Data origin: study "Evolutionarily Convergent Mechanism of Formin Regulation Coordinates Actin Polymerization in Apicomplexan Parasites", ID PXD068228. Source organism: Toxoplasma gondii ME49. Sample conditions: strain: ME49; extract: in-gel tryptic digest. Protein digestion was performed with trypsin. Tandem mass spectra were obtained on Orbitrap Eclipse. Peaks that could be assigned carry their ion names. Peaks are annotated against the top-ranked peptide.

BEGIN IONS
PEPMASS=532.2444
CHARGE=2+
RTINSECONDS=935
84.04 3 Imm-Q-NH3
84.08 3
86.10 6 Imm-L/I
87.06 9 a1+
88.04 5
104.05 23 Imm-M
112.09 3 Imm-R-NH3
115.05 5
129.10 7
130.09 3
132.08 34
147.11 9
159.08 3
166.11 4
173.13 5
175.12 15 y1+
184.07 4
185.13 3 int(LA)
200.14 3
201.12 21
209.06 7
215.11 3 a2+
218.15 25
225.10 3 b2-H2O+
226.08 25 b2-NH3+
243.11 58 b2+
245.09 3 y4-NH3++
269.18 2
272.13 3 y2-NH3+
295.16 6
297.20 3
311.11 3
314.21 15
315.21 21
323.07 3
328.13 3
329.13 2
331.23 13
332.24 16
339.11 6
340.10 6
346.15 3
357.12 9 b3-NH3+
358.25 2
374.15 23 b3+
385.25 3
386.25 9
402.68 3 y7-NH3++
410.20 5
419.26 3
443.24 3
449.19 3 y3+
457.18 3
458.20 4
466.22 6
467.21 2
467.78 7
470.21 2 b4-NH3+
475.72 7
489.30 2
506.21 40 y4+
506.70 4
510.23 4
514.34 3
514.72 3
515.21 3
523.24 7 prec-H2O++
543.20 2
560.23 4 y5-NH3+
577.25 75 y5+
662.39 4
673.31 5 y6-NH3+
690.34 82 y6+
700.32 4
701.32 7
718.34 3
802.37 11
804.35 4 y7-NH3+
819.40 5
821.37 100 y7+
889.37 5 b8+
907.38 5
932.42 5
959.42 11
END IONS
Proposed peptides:
1. NQMLAGC(cam)NR (99%)
PTMs: carbamidomethylation on C7
Monoisotopic mass: 1062.4699 Da
Error: +4.1 ppm
Cleavages seen: 6 of 8
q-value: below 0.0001
Protein: Heat shock protein HSP60 (HSP60, A0A125YNH2)
Location: 36-44
Species: Toxoplasma gondii
Observed mass: 1062.474 Da
Stretches of unproven order: N1-Q2, C7-N8